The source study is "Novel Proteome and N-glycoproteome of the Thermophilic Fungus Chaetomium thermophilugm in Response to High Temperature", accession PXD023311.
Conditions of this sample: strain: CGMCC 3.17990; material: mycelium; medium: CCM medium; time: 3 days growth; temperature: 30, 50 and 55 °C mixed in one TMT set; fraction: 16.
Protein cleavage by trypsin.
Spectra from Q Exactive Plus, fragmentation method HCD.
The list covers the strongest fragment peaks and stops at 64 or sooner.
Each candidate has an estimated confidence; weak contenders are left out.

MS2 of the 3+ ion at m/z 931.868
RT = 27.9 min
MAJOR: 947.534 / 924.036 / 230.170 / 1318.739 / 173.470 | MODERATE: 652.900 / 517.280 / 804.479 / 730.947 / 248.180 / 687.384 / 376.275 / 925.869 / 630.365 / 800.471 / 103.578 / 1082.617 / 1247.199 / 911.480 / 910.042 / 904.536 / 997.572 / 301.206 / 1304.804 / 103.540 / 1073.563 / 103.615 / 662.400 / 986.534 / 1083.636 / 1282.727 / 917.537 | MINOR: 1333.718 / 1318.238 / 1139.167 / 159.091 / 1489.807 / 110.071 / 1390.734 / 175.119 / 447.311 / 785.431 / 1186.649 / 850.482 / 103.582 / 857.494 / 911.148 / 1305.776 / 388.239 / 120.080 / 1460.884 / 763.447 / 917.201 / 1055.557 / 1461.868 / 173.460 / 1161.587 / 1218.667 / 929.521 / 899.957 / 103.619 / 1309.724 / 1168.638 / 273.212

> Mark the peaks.
immonium F (120.08); cleaved tag (230.17); a1 (273.21); b1 (301.21); y1 (376.28); b2 (388.24); y2 (447.31); b3 (517.28); b4 (630.37); y9^2+ (652.90); y5 (662.40); b5 (687.38); y11^2+ (730.95); y6 (763.45); b6 (800.47); y12^2+ (804.48); y7 (850.48); b7 (857.49); y14^2+ (904.54); b14^2+ (924.04); precursor-H2O^3+ (925.87); y8-H2O (929.52); y8 (947.53); b8 (986.53); y16^2+ (997.57); b9-H2O (1055.56); b9 (1073.56); y18^2+ (1082.62); y19^2+ (1139.17); b10-H2O (1168.64); b10 (1186.65); y21^2+ (1247.20); y9 (1304.80); b11 (1333.72); b12 (1390.73); y11 (1460.88); b13 (1489.81)

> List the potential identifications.
* [TMT6plex]-ASELGLGESIFGVK[TMT6plex]PSTGGTAK[TMT6plex] [almost certain]

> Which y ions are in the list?
y1, y2, y5, y6, y7, y8, y9, y11, y12, y14, y16, y18, y19 and y21.